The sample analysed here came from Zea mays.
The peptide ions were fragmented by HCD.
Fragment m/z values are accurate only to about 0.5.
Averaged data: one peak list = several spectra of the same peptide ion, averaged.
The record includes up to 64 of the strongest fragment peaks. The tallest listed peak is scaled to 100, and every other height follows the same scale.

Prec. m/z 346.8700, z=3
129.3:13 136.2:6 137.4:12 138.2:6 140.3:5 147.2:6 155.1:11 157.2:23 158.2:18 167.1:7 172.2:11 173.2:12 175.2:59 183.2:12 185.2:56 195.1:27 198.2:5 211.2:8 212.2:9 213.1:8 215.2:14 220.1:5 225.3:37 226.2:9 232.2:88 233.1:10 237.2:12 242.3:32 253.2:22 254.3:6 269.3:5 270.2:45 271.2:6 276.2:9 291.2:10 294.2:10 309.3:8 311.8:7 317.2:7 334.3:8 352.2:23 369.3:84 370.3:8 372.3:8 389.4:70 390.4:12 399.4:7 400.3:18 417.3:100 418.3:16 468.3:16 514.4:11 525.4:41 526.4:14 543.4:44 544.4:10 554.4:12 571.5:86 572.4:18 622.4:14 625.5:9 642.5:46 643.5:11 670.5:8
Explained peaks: {"y1-H2O or y4+++": 157.2, "y1": 175.2, "y3++": 185.2, "y2": 232.2, "a2": 242.3, "b2-NH3": 253.2, "b2": 270.2, "y6++": 311.8, "y3-NH3": 352.2, "y3": 369.3, "y3 M+1": 370.3, "a3": 389.4, "b3-H2O": 399.4, "b3-NH3": 400.3, "b3": 417.3, "b3 M+1": 418.3, "y4": 468.3, "b4": 514.4, "y5": 525.4, "y5 M+1": 526.4, "b5": 571.5, "b5 M+1": 572.4, "y6": 622.4, "b6": 670.5}
Putative IDs:
1) RLFPGVHGR, probability 0.99
Modifications: none
Molecular formula: C47H75N17O10
Calculated mass: 1037.5883 Da
Intensity explained: 64%